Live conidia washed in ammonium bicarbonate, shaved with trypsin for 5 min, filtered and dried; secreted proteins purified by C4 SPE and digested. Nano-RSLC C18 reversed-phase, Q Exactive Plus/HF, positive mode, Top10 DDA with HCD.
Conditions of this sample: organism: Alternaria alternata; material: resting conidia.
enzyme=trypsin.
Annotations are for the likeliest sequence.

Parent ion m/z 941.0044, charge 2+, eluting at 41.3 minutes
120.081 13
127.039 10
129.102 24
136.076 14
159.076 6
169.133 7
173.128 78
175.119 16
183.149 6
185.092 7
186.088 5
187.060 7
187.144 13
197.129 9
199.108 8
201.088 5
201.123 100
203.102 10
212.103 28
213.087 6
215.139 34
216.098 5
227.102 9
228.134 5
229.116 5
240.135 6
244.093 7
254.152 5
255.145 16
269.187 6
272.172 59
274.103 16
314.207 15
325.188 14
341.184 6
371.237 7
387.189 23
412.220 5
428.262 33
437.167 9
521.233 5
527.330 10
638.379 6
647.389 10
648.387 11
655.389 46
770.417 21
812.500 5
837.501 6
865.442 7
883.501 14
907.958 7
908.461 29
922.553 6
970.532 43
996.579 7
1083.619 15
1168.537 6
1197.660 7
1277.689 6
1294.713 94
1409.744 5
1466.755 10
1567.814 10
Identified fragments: 175.119 -> y1 | 272.172 -> y2 | 371.237 -> y3 | 428.262 -> y4 | 527.330 -> y5 | 655.389 -> y6 | 770.417 -> y7 | 883.501 -> y8 | 970.532 -> y9 | 1083.619 -> y10 | 1197.660 -> y11 | 1294.713 -> y12 | 1409.744 -> y13 | 1466.755 -> y14 | 1567.814 -> y15 | 201.123 -> b2 | 314.207 -> b3 | 255.145 -> y2-NH3 | 1277.689 -> y12-NH3 | 173.128 -> a2 | 159.076 -> internal-TG | 169.133 -> internal-VP-CO | 185.092 -> internal-DP-CO | 187.144 -> internal-IT-CO | 197.129 -> internal-VP | 212.103 -> internal-PN | 213.087 -> internal-DP | 215.139 -> internal-IT | 216.098 -> internal-DQ-CO | 228.134 -> internal-NL | 244.093 -> internal-DQ | 254.152 -> internal-GVP | 274.103 -> internal-TGD | 325.188 -> internal-PNL | 387.189 -> internal-ITGD | 412.220 -> internal-PNLS
Putative peptide: TVITGDPNLSLDQVGVPR - 99%
Modifications: none; Chemical formula: C81H137N23O28; Monoisotopic mass: 1880.0003 Da; Error: -3.2 ppm; Cleavages seen: 16 of 17; Order taken from the database: T1-V2